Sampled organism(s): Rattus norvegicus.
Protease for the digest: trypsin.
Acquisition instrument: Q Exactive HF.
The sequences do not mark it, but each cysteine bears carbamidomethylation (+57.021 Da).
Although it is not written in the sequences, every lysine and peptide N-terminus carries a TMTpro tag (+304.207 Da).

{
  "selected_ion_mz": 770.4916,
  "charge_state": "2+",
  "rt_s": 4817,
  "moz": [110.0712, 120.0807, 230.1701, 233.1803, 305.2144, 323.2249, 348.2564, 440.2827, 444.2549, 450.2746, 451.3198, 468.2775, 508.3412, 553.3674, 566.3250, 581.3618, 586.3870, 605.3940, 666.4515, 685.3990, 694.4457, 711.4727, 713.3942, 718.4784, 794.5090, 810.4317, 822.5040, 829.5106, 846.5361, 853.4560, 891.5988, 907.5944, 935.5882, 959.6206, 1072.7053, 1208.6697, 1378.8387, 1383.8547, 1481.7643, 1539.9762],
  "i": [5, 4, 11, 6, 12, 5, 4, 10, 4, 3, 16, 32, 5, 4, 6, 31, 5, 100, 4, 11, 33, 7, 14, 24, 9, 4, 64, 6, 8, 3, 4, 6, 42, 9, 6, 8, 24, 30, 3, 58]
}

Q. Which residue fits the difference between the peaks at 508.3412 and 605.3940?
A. Peak-to-peak difference 97.0528; matches proline (P), residue mass 97.0528.

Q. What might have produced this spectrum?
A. YLLQLPGK
Reliability: 99%

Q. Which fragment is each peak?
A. [(305.2144, "intact tag"), (440.2827, "a1"), (451.3198, "y1"), (468.2775, "b1"), (508.3412, "y2"), (553.3674, "a2"), (581.3618, "b2"), (605.3940, "y3"), (666.4515, "a3"), (694.4457, "b3"), (718.4784, "y4"), (794.5090, "a4"), (822.5040, "b4"), (829.5106, "y5-NH3"), (846.5361, "y5"), (907.5944, "a5"), (935.5882, "b5"), (959.6206, "y6"), (1072.7053, "y7"), (1539.9762, "precursor")]

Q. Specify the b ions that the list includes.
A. b1, b2, b3, b4 and b5.

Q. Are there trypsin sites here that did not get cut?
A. None present.